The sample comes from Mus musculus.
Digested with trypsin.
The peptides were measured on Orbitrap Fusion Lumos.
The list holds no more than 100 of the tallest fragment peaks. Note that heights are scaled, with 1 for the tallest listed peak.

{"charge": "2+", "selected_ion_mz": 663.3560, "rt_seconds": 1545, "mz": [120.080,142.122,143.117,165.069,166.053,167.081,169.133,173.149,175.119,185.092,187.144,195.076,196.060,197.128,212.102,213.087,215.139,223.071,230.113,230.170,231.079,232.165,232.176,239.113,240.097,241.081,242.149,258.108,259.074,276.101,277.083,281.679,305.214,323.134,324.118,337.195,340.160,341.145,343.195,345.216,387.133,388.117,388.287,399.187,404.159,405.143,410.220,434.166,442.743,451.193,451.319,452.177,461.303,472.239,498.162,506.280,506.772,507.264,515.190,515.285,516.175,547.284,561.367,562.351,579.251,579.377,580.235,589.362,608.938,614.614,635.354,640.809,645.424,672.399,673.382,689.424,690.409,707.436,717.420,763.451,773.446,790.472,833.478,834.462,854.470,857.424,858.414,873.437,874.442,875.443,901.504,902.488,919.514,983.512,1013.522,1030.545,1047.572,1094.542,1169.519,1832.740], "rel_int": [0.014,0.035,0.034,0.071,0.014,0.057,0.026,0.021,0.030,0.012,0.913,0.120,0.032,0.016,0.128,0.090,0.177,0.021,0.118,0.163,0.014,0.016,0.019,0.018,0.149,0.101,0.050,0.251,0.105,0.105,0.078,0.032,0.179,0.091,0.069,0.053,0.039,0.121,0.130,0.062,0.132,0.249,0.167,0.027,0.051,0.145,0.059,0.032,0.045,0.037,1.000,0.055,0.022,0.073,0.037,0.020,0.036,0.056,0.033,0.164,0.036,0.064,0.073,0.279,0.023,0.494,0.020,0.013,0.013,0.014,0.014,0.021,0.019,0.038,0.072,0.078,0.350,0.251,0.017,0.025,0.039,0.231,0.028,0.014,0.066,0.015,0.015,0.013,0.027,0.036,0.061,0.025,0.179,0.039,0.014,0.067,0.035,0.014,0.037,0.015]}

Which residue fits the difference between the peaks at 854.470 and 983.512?
The gap comes to 129.042. The residue that fits is glutamate (E), residue mass 129.043.

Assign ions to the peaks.
y1: 451.32
y2: 579.38
y3: 707.44
y4: 854.47
y5: 983.51
b2: 215.14
b3: 343.20
b4: 472.24
y2-H2O: 561.37
y2-NH3: 562.35
y3-H2O: 689.42
y3-NH3: 690.41
y4-CH4SO: 790.47
y5-CH4SO: 919.51
y6-CH4SO: 1047.57
y6-NH3: 1094.54
y6-H2O++: 547.28
b2-H2O: 197.13
a2: 187.14
int QE-CO: 230.11
int QE-H2O: 240.10
int IQ: 242.15
int QE: 258.11
int EM[Oxidation]-H2O: 259.07
int M[Oxidation]Q: 276.10
int EM[Oxidation]: 277.08
int QEM[Oxidation]-H2O: 387.13
int M[Oxidation]QQ: 404.16
int QEM[Oxidation]: 405.14
cleaved tag: 305.21

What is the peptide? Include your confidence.
TIQEM[Oxidation]QQK[TMTpro], near certain

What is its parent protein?
Alpha-actinin-4 (Actn4, P57780), residues 325 to 332.